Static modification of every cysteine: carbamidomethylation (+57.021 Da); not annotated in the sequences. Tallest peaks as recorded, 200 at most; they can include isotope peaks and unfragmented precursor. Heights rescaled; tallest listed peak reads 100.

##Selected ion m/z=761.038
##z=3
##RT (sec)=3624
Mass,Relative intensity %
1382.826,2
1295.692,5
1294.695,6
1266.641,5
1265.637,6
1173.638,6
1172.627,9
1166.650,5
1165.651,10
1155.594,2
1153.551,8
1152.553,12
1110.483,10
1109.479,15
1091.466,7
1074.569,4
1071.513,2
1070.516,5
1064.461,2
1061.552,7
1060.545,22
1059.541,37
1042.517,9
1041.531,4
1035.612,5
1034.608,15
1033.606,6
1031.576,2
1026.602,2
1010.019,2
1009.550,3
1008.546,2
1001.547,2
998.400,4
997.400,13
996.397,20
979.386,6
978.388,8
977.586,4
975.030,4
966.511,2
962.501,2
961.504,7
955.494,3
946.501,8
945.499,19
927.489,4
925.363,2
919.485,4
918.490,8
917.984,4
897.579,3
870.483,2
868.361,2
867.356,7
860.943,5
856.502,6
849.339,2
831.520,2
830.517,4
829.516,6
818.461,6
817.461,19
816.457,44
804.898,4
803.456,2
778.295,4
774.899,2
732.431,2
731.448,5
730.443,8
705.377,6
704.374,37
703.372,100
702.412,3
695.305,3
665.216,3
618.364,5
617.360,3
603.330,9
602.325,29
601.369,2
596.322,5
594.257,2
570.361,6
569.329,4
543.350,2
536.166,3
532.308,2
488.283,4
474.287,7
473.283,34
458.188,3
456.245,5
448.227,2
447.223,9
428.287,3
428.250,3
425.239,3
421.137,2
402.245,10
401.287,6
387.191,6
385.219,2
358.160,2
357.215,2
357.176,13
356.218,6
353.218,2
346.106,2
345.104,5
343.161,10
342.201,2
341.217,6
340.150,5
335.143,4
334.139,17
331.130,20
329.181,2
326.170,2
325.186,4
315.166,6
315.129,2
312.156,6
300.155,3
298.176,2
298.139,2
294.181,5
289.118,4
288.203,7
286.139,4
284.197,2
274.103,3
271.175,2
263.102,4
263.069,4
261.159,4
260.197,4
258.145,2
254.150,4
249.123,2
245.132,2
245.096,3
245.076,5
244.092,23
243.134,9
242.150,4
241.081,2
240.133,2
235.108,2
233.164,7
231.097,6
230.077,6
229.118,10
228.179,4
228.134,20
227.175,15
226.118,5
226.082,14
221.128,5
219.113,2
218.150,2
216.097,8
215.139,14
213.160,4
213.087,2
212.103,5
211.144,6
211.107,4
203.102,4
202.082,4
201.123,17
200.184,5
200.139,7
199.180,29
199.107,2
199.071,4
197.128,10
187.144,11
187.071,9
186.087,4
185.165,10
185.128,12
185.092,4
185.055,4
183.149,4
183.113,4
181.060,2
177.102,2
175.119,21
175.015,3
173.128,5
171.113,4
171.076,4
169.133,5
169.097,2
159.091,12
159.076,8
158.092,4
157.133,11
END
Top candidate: ALFDM[Oxidation]TGDEIINEITEANLR (prob. 99%)
PTMs: oxidation on M5 | Monoisotopic mass: 2280.0944 Da | Intensity explained: 61% | Backbone bonds with an ion: 16 of 19 | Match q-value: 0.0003 | Protein match: NADH dehydrogenase (Quinone) (Cthe_0429, A3DCI8) | Protein positions: 173-192 | Organism: Acetivibrio thermocellus | Neutral mass: 2280.092 Da | Residues the ladder does not order: A1-L2, F3-D4, G7-D8
Explained peaks: y6+ (703.372) | y7+ (816.457) | y6+ iso1 (704.374) | y9+ (1059.541) | y4+ (473.283) | y5+ (602.325) | internal-II-CO (199.180) | internal-NE (244.092) | y9+ iso1 (1060.545) | y1+ (175.119) | internal-IN (228.134) | b9+ (996.397) | y8+ (945.499) | y7+ iso1 (817.461) | b10+ (1109.479) | internal-II (227.175) | internal-NE-H2O (226.082) | internal-IT (215.139) | internal-INE (357.176) | b9+ iso1 (997.400) | b2+ (185.128) | a2+ (157.133) | internal-IT-CO (187.144) | b10+ iso1 (1110.483) | y3+ (402.245) | internal-IT-H2O (197.128) | b4+ (447.223) | y10+ (1172.627) | internal-EI (243.134) | y5+ iso1 (603.330) | y9-NH3+ (1042.517) | b9-H2O+ (978.388) | internal-TG (159.076) | y8+ iso1 (946.501) | internal-NE-CO (216.097) | internal-LF-CO (233.164) | y9+ iso2 (1061.552) | y4+ iso1 (474.287) | y2+ (288.203) | internal-IN-CO (200.139) | b10-H2O+ (1091.466) | b8+ (867.356) | internal-TE (231.097) | internal-IIN (341.217) | y7+ iso2 (818.461) | y10+ iso1 (1173.638) | y6+ iso2 (705.377) | b9-H2O+ iso1 (979.386) | internal-EII (356.218) | internal-II-CO iso1 (200.184) | internal-DEI-H2O (340.150) | internal-DE (245.076) | b9+ iso2 (998.400) | internal-II iso1 (228.179) | internal-DM[Oxidation] (263.069) | y1-NH3+ (158.092) | internal-LF (261.159) | internal-TE-CO (203.102) | y9-H2O+ (1041.531) | internal-AN (186.087) | y8-H2O+ (927.489) | internal-FD (263.102) | internal-NE iso1 (245.096) | internal-TGD (274.103) | b6+ (695.305) | internal-FD-CO (235.108) | y10-NH3+ (1155.594) | internal-TE-H2O (213.087) | internal-DEI (358.160) | y2-NH3+ (271.175) | internal-EAN (315.129) | b8-H2O+ (849.339) | b8+ iso1 (868.361) | y3-NH3+ (385.219) | b5+ (594.257) | internal-DM[Oxidation]TG (421.137) | b4+ iso1 (448.227)

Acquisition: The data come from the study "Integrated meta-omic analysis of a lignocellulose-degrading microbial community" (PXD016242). The sample: organism: SEM1b microbial consortium (Ruminiclostridium thermocellum, Coprothermobacter proteolyticus, Methanothermobacter thermautotrophicus and others); material: cells from culture; medium: spruce cellulose medium; time: 13 h. Cleavage enzyme: trypsin. The measurements used Q Exactive as the mass spectrometer and HCD for fragmentation.